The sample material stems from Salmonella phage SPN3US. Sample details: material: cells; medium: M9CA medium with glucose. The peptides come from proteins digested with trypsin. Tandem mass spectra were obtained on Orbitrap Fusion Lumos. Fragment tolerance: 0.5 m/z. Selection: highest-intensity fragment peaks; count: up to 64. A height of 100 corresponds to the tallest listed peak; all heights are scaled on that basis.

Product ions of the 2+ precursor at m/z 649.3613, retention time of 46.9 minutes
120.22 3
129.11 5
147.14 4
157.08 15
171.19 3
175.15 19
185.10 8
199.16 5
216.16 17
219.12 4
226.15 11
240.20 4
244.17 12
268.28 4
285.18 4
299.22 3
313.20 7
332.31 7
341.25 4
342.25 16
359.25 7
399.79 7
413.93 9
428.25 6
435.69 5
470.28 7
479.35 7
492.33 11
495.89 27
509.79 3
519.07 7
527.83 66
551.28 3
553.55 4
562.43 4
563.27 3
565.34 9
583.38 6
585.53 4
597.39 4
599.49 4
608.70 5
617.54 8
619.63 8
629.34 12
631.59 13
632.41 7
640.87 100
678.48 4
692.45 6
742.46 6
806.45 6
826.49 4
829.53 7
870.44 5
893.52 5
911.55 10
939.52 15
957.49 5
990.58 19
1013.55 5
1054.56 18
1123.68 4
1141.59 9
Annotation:
175.15  y1 +R
359.25  y3 +PS
692.45  y6 +GYL
829.53  y7 +H
1013.55  y9 +AL
1141.59  y10 +Q
285.18  b2 +RQ
826.49  b7
413.93  b7++
939.52  b8 +L
157.08  y1-H2O
244.17  y2-H2O
341.25  y3-H2O
342.25  y3-NH3
268.28  b2-NH3
129.11  a1
911.55  a8
First choice: RQALHGYLPSR, probability 0.99
Modified residues: none; Chemical formula: C57H92N20O15; Monoisotopic mass: 1296.7051 Da; Precursor mass error: +2.3 ppm; Bonds covered: 7 of 10; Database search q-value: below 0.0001; Residues whose order the peaks leave open: A3-L4, G6-Y7, P9-S10